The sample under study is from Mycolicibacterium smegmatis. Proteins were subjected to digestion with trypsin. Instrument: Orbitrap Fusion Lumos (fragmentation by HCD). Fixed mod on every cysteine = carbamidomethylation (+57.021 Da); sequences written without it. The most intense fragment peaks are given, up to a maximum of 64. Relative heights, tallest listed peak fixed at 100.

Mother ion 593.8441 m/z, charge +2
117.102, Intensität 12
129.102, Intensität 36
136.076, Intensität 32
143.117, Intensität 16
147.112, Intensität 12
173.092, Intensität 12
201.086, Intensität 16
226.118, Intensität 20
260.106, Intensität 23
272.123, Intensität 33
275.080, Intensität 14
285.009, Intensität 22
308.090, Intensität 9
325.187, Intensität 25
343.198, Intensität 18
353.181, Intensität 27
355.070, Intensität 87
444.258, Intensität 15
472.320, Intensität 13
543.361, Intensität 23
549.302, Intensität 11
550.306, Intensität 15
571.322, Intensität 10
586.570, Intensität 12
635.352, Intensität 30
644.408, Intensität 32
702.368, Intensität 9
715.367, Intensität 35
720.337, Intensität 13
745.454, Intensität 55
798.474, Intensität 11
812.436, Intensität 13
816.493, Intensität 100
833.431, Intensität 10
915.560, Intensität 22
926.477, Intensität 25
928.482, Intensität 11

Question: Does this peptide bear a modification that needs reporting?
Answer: No modification to report.

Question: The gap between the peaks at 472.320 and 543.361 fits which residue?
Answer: It works out to 71.041, which fits alanine (A) (residue mass 71.037).

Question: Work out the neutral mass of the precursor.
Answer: Subtract 1.00728 from the m/z and multiply the result by 2: 1185.674 Da.

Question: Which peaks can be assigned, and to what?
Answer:
816.49: y8
745.45: y7
715.37: b8
272.12: b3
644.41: y6
353.18: b4-H2O
543.36: y5
915.56: y9
343.20: internal AVAT
201.09: b2
472.32: y4
173.09: a2
798.47: y8-H2O

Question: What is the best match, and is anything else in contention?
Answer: EAAVATTALALR, 99%